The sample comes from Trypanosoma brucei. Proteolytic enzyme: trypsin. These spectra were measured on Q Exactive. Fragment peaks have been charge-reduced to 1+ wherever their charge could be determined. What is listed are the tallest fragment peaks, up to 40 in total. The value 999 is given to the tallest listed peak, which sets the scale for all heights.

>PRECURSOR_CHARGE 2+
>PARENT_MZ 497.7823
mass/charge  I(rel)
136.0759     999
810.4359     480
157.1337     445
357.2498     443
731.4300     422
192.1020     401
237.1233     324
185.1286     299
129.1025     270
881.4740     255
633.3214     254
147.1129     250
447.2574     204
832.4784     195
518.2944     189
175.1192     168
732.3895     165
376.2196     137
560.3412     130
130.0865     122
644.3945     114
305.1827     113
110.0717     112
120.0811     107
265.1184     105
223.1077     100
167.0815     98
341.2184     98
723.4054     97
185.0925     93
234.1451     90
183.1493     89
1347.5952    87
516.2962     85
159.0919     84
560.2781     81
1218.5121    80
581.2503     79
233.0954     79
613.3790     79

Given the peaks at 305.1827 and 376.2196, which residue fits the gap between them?
The gap amounts to 71.0369; the matching residue is alanine (A) at residue mass 71.0371.

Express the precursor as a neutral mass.
993.550 Da; that is (m/z − 1.00728) times 2.

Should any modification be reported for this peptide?
No modification to report.

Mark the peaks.
y1+ +K at 147.1129; y2+ +S at 234.1451; y3+ +A at 305.1827; y4+ +A at 376.2196; y5+ +A at 447.2574; y6+ +L at 560.3412; y7+ +Y at 723.4054; y8+ +S at 810.4359; y9+ +A at 881.4740; b2+ +IA at 185.1286; y1-H2O+ at 129.1025; y1-NH3+ at 130.0865; a2+ at 157.1337; immonium Y at 136.0759

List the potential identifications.
IASYLAAASK
Certainty: confident, 99%
Next best: n/a

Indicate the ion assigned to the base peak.
m/z 136.0759: immonium Y, the immonium ion of tyrosine.